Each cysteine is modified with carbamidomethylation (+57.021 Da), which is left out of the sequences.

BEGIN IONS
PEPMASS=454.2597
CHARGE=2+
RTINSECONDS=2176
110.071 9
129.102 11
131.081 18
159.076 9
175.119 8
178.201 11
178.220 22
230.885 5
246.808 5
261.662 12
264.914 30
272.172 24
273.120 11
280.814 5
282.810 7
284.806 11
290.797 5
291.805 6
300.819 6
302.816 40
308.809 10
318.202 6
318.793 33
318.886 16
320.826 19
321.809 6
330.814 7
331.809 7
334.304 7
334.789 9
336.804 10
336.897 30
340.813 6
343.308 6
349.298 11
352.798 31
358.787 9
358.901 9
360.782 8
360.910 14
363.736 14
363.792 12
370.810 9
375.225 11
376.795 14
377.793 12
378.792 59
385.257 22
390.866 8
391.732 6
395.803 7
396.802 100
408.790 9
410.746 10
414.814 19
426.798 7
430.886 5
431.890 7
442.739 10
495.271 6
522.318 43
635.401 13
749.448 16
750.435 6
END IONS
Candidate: SANLHLPR [high, 99%]
Modifications: none; Formula: C39H66N14O11; Calculated monoisotopic mass: 906.5035 Da; Precursor mass error: +1.4 ppm; Cleavages seen: 7 of 7; Precursor neutral mass: 906.505 Da
Peaks accounted for:
| m/z | ion |
|---|---|
| 175.119 | y_1 |
| 272.172 | y_2 |
| 385.257 | y_3 |
| 522.318 | y_4 |
| 261.662 | y_4++ |
| 635.401 | y_5 |
| 318.202 | y_5++ |
| 749.448 | y_6 |
| 375.225 | y_6++ |
| 410.746 | y_7++ |
| 159.076 | b_2 |
| 273.120 | b_3 |
| 131.081 | a_2 |
| 110.071 | imm(H) |

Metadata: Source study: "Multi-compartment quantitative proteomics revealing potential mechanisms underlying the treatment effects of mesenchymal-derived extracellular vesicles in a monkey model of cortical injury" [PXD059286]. This one is from Macaca mulatta. Sample details: material: depleted plasma; health: cortical injury of primary motor cortex; time: 14 days after injury (before second infusion). The protease here was trypsin. Spectra were acquired by HCD fragmentation; the instrument was Orbitrap Fusion Lumos.